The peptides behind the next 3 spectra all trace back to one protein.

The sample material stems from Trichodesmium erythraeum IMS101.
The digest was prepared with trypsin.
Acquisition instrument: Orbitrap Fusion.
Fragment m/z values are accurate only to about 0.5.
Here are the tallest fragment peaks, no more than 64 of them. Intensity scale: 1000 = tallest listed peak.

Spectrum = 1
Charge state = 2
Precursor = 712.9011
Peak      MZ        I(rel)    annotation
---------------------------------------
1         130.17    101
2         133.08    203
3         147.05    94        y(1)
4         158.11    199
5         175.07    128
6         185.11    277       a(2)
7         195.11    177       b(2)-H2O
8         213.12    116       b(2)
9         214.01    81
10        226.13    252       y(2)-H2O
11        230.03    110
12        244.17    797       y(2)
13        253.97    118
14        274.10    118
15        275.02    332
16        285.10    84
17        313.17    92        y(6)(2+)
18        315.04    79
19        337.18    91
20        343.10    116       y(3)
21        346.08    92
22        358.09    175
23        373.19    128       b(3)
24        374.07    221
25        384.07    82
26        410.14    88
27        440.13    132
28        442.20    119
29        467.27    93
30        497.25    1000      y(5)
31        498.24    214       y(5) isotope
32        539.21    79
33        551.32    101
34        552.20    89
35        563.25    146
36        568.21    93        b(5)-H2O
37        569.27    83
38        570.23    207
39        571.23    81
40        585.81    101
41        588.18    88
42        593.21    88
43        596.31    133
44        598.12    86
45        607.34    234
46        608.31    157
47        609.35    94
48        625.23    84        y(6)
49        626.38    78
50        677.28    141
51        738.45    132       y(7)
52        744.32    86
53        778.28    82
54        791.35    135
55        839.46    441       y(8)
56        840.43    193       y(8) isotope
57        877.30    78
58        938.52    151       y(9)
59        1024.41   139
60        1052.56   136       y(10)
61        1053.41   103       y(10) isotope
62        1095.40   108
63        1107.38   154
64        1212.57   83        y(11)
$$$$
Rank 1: VLC(cam)NVTIQPGVPK
Estimated confidence: very high, 99%

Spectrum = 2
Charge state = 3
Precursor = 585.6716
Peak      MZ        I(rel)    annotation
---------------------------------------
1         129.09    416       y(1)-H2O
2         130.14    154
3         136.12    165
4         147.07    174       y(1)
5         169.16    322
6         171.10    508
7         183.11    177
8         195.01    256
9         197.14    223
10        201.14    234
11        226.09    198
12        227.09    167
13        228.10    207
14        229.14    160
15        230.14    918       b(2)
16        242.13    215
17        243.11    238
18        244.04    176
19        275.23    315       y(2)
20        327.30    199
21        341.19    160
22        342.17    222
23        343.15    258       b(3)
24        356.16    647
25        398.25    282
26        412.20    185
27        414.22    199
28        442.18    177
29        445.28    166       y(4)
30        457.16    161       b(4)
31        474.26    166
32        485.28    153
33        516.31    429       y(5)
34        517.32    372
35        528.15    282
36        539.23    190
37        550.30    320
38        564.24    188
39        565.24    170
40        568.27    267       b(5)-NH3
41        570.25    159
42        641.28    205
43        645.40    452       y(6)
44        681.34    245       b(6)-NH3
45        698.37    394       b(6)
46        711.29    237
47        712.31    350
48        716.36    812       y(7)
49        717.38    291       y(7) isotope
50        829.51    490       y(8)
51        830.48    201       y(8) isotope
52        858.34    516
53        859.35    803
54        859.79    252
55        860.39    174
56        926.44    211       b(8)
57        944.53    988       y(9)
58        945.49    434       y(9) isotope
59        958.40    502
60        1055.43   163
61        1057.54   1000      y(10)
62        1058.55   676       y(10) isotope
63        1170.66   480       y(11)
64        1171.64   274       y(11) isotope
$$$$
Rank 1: TQLNQILDLAEAGIKK
Estimated confidence: very high, 99%

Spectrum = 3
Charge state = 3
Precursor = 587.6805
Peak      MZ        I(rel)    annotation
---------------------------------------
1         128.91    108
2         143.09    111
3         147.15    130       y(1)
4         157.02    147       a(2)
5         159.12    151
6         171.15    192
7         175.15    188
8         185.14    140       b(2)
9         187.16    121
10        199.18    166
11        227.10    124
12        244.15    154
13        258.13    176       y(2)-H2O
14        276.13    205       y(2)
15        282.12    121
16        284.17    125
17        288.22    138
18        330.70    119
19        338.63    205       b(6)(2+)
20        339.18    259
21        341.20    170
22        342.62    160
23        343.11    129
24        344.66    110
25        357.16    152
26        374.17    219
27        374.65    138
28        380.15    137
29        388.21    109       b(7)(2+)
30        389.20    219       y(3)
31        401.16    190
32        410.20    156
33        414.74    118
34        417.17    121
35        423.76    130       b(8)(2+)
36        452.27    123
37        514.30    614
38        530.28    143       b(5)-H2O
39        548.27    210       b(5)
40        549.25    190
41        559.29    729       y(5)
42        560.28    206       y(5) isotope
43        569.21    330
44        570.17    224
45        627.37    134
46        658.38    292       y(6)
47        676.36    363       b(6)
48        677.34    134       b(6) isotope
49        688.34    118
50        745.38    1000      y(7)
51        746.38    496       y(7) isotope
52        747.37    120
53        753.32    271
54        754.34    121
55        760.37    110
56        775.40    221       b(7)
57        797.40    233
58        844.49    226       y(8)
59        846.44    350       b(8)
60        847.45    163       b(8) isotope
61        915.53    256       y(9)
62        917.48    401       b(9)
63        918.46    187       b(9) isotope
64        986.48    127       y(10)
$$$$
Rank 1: SPILHQVAAVSVGLLEK
Estimated confidence: very high, 99%

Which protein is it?
Ribonuclease PH (rph, Q113J5).

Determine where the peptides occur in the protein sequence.
VLCNVTIQPGVPK (40-52), SPILHQVAAVSVGLLEK (154-170), TQLNQILDLAEAGIKK (213-228).

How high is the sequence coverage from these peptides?
19% (46 of 238 residues).